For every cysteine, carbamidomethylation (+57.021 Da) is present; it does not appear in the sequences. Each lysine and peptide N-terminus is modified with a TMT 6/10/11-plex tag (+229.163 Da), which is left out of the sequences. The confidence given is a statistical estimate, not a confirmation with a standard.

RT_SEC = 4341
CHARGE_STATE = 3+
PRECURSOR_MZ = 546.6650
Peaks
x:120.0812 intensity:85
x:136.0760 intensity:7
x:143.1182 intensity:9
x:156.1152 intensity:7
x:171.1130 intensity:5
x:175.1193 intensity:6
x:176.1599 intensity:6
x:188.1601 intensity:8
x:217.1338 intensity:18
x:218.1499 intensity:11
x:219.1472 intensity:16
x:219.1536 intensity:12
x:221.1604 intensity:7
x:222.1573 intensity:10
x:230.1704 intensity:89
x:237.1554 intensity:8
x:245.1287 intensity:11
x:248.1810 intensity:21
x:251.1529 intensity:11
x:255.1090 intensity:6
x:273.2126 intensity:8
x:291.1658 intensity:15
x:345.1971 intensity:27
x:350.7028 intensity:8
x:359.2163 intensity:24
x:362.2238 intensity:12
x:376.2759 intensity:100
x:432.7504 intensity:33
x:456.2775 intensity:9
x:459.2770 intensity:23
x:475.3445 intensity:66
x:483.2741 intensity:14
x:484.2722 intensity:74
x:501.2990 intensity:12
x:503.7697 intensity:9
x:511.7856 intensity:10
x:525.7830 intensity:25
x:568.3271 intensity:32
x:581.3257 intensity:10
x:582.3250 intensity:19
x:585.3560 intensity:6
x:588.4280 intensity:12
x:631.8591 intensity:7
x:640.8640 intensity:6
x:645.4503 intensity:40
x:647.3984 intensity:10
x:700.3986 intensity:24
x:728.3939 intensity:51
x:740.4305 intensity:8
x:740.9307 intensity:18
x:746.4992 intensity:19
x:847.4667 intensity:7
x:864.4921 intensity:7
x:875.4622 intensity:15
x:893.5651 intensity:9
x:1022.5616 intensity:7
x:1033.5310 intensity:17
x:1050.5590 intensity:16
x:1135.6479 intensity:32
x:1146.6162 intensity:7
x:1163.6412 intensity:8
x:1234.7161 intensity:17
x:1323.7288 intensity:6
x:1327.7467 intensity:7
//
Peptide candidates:
#1 DRPFFTGLVK (confidence 99%)
Calculated monoisotopic mass: 1636.9707 Da
Precursor error: +1.5 ppm
Share of listed intensity explained: 67%
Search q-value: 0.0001
Precursor neutral mass: 1636.973 Da
Explained peaks: 376.2759 y1 | 230.1704 whole tag | 120.0812 Imm-F | 484.2722 b2-NH3 | 475.3445 y2 | 728.3939 b4-NH3 | 645.4503 y4 | 1135.6479 a8 | 345.1971 b1 | 525.7830 b7++ | 746.4992 y5 | 582.3250 b8++ | 217.1338 PF-CO internal | 1033.5310 b7-NH3 | 1050.5590 b7 | 875.4622 b5-NH3 | 291.1658 b3-NH3++ | 588.4280 y3 | 501.2990 b2 | 245.1287 PF internal | 251.1529 b2++ | 647.3984 y9++ | 581.3257 b3-NH3 | 893.5651 y6 | 143.1182 GL-CO internal | 1163.6412 b8 | 1022.5616 a7 | 1146.6162 b8-NH3 | 631.8591 b9++ | 171.1130 GL internal

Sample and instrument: The material is from Mus musculus. Experimental condition: material: liver. Cleavage enzyme: trypsin. Instrument used: Q Exactive HF.